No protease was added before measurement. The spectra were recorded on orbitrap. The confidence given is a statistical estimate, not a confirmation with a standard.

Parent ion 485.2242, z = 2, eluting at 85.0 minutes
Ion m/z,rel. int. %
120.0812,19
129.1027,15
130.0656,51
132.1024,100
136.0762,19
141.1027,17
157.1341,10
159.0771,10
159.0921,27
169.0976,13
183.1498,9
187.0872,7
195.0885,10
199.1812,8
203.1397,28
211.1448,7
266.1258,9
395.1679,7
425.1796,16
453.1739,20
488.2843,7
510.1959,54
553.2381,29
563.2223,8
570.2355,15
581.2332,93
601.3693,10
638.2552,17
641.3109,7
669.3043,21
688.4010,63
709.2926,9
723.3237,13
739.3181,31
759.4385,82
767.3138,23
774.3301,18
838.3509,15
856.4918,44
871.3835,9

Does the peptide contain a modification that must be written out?
Nope.

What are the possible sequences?
DAEHGAWAL (prob. 0.99)

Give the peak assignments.
ion	m/z
y1	132.10
y2	203.14
b4	453.17
b5	510.20
b6	581.23
b7	767.31
b8	838.35
b6-H2O	563.22
a2	159.08
a4	425.18
a6	553.24
a7	739.32
internal-HGA	266.13
internal-AEHG	395.17
imm W	159.09
Probable second peptide in the scan: LPASLERAL/2 at m/z 485.29, with b2 211.14, y4 488.28, y5 601.37, y6 688.40, y7 759.44, y8 856.49